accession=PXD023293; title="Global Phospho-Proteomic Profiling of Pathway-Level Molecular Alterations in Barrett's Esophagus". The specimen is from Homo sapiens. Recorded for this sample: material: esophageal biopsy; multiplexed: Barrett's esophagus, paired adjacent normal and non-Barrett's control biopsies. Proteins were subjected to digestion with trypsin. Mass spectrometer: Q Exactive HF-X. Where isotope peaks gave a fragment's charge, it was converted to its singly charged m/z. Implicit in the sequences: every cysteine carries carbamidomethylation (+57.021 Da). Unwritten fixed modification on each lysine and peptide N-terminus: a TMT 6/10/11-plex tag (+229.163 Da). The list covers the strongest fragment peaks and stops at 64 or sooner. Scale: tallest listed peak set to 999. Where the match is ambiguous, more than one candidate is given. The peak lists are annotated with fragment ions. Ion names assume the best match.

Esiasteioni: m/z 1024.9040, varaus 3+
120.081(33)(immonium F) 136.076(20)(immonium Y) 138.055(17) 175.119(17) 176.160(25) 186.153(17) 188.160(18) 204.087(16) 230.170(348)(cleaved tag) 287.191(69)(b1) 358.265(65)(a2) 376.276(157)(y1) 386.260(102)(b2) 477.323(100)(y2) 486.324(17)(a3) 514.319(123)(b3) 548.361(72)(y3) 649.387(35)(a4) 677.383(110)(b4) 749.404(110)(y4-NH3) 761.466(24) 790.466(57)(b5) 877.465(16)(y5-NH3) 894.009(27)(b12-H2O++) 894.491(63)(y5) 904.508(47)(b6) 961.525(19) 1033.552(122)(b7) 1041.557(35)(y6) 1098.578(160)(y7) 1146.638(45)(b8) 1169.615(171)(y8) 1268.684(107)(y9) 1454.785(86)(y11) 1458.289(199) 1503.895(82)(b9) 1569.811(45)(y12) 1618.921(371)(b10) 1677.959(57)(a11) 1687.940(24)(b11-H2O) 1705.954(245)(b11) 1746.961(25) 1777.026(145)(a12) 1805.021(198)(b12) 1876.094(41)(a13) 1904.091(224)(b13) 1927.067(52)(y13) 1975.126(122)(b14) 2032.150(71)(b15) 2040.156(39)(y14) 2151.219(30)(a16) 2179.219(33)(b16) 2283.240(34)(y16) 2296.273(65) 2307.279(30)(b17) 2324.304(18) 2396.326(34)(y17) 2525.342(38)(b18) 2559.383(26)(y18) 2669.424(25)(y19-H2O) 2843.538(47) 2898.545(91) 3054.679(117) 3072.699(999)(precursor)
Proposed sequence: GVQYLNEIKDSVVAGFQW(diox)ATK
Chance of being right: 0.90
PTMs: dioxidation on W18
Calculated monoisotopic mass: 3071.6900 Da
Precursor mass error: +0.0 ppm
Explained intensity: 88%
From protein: Elongation factor 2 (EEF2, P13639)
Residues: 668-688
Taxon: Homo sapiens
Observed mass: 3071.690 Da
Residues whose order the peaks leave open: none